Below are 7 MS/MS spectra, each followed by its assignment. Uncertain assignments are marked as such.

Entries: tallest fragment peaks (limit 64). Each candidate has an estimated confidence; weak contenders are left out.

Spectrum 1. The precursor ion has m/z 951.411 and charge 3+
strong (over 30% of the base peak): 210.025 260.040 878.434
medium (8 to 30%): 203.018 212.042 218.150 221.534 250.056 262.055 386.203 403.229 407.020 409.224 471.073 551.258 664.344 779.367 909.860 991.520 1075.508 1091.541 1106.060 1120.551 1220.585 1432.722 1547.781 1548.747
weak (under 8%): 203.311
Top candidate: unidentified

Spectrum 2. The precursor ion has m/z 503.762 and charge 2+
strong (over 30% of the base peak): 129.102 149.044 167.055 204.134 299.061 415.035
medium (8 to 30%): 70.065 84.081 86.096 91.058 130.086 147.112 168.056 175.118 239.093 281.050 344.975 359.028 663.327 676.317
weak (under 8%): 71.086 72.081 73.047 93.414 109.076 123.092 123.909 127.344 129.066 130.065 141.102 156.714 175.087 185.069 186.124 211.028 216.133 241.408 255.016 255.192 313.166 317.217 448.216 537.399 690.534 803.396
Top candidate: AGSKC(+57.02)WLGK
Estimated probability: 85%
Close rivals: something else, 15%
Intensity explained: 29% | Bonds covered: 5 of 8
Interpreted peaks: {"84.081": "imm(K-NH3)", "86.096": "imm(L/I)", "129.066": "b2+", "129.102": "y1-H2O+", "130.086": "y1-NH3+", "147.112": "y1+", "186.124": "y2-H2O+", "204.134": "y2+", "317.217": "y3+", "663.327": "y5+", "803.396": "b7+"}

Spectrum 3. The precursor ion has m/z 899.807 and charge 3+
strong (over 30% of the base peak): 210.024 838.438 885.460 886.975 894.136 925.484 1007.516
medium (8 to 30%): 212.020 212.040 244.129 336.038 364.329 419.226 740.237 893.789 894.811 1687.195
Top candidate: no confident match

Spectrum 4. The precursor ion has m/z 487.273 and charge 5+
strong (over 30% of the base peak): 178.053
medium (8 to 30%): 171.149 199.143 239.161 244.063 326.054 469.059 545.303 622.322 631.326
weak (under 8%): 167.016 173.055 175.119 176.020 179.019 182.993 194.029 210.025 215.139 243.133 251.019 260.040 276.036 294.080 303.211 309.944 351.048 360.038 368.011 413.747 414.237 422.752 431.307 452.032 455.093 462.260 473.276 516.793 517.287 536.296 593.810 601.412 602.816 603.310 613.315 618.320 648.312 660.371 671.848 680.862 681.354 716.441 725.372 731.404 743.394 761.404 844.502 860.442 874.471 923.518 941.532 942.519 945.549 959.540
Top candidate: no peptide assigned

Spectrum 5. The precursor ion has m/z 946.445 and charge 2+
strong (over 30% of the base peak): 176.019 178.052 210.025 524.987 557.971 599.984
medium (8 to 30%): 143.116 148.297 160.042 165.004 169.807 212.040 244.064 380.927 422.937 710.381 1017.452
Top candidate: no reliable match

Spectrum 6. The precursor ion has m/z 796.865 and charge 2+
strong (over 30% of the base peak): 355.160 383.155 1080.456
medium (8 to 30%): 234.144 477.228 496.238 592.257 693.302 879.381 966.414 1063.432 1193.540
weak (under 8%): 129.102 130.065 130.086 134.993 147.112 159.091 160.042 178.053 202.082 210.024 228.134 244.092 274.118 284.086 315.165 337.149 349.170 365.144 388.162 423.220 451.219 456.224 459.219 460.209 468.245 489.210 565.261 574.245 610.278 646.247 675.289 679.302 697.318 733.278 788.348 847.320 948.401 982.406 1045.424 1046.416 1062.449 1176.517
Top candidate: (-17.03)-QKDLDETMQWTSK
Estimated probability: 40%
Close rivals: something else, 60%
Interpreted peaks: {"129.102": "y1-H2O+", "130.086": "y1-NH3+", "147.112": "y1+", "159.091": "imm(W)", "234.144": "y2+", "337.149": "b3-H2O+", "355.160": "b3+", "451.219": "b4-NH3+", "468.245": "b4+", "565.261": "b5-H2O+", "788.348": "precursor-NH3++"}

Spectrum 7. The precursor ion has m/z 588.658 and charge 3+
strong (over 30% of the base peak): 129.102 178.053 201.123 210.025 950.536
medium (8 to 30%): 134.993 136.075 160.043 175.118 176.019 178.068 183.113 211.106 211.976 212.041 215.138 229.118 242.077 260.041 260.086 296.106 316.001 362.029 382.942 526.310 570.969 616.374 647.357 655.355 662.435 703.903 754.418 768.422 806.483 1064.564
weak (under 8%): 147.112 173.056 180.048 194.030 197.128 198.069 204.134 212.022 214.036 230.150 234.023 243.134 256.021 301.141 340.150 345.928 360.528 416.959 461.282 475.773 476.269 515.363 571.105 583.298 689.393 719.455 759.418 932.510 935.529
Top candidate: EVELTKEESGFLRVK
Estimated probability: 99%
Close rivals: none close
Intensity explained: 25% | Bonds covered: 10 of 14
Interpreted peaks: {"129.102": "y1-H2O+", "147.112": "y1+", "201.123": "a2+", "211.106": "b2-H2O+", "229.118": "b2+", "340.150": "b3-H2O+", "515.363": "y4+", "647.357": "y11++", "662.435": "y5+", "703.903": "y12++", "719.455": "y6+", "759.418": "y13-H2O++", "768.422": "y13++", "806.483": "y7+", "935.529": "y8+", "1064.564": "y9+"}

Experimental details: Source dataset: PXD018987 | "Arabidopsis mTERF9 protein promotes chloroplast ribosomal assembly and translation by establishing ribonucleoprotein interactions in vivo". The analysed material came from Arabidopsis thaliana. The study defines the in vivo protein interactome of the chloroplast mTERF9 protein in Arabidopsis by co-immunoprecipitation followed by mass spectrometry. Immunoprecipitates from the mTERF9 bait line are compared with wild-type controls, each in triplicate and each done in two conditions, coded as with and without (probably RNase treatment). The peptides come from proteins digested with trypsin. Which instrument? Q Exactive.